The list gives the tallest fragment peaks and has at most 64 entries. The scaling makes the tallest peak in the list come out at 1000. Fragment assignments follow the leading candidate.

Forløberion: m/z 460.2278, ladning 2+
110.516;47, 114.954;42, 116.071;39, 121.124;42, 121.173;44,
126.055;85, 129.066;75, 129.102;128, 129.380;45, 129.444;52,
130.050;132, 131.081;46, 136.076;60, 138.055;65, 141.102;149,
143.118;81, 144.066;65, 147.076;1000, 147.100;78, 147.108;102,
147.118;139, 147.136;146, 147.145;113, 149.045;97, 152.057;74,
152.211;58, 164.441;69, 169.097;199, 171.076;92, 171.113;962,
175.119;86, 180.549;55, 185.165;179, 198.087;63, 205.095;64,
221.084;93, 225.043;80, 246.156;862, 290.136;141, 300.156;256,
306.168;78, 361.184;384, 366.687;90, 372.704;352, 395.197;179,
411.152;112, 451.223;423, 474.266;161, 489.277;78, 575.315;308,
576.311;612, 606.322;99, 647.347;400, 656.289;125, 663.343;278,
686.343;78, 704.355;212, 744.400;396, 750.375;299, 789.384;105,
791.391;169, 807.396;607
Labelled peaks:
- y1, 175.119
- y2, 246.156
- y3, 361.184
- y4, 474.266
- y5, 575.315
- y6, 704.355
- y7, 791.391
- y6-H2O, 686.343
- b2-H2O, 198.087
- b6-H2O, 656.289
- precursor-H2O++, 451.223
- internal LDA, 300.156
Top candidate: QSETLDAR
Match confidence: very strong, 99%
Modified residues: none; Chemical formula: C36H62N12O16; Calculated monoisotopic mass: 918.4407 Da; Bond coverage: 7 of 7; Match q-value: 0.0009; Order taken from the database: none

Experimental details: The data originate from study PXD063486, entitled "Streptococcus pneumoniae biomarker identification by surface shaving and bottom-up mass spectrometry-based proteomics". The biological material was derived from Streptococcus pneumoniae. Conditions of this sample: strain: CCUG 17113; material: intact cells (surface-shaved peptides); medium: Columbia agar with 5% horse blood; time: 18 h (stationary phase); extract: trypsin surface shaving; method: Orbitrap Fusion Lumos, DDA. Digestion was done with trypsin.